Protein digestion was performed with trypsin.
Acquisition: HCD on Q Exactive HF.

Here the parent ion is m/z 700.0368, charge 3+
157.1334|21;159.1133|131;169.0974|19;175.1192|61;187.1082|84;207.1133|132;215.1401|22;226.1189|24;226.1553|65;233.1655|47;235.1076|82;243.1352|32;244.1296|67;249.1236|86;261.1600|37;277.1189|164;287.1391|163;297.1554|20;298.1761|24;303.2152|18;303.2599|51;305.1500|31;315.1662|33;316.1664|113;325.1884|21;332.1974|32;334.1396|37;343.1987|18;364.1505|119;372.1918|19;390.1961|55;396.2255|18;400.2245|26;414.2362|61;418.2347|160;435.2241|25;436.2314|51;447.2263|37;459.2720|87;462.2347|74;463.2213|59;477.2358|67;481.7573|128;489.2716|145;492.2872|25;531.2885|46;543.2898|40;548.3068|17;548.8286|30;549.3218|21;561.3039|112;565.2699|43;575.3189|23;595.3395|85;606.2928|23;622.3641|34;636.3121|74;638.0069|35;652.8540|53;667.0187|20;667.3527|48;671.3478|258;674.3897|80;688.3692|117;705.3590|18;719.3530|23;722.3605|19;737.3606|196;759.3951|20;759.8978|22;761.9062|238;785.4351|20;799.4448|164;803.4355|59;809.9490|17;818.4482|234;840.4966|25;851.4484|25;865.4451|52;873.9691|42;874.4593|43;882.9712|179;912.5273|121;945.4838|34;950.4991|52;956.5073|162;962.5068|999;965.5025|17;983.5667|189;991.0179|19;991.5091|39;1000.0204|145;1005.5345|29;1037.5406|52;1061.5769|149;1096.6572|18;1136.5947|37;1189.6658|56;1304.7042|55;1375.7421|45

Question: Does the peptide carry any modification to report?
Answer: No, there is none to report.

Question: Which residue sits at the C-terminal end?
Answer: Arginine (R).

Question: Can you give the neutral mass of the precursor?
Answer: Taking the proton mass 1.00728 off the m/z and then multiplying by 3 gives 2097.089 Da.

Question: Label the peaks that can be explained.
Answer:
- y1+ +R, 175.1192
- y3+ +NF, 436.2314
- y4+ +E, 565.2699
- y5+ +A, 636.3121
- y6+ +T, 737.3606
- y8+ +PK, 962.5068
- y8++, 481.7573
- y9+ +V, 1061.5769
- y9++, 531.2885
- y10+ +K, 1189.6658
- y10++, 595.3395
- y11+ +D, 1304.7042
- y11++, 652.8540
- y12+ +A, 1375.7421
- y12++, 688.3692
- y13++ +F, 761.9062
- y14++ +L, 818.4482
- y15++ +E, 882.9712
- y16++ +F, 956.5073
- y16+++, 638.0069
- y17++ +S, 1000.0204
- y17+++, 667.0187
- b2+ +VS, 187.1082
- b4+ +FE, 463.2213
- b9+, 1037.5406
- b10+ +V, 1136.5947
- y6-H2O+, 719.3530
- y8-NH3+, 945.4838
- y15-H2O++, 873.9691
- y15-NH3++, 874.4593
- y17-H2O++, 991.0179
- y17-NH3++, 991.5091
- b2-H2O+, 169.0974
- b3-H2O+, 316.1664
- b6-H2O+, 705.3590
- a2+, 159.1133
- a4+, 435.2241
- internal-SF-CO, 207.1133
- internal-EL-CO, 215.1401
- internal-PK, 226.1553
- internal-LF-CO, 233.1655
- internal-SF, 235.1076
- internal-EL, 243.1352
- internal-DK, 244.1296
- internal-FE-CO, 249.1236
- internal-LF, 261.1600
- internal-FE, 277.1189
- internal-ADK, 315.1662
- internal-LFA, 332.1974
- internal-FAD, 334.1396
- internal-DKV, 343.1987
- internal-SFE, 364.1505
- internal-ADKV, 414.2362
- internal-LFAD, 447.2263
- internal-FADK, 462.2347
- internal-SFEL, 477.2358
- y17+++ 13C, 667.3527

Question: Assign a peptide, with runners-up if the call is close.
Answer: VSFELFADKVPKTAENFR, 0.99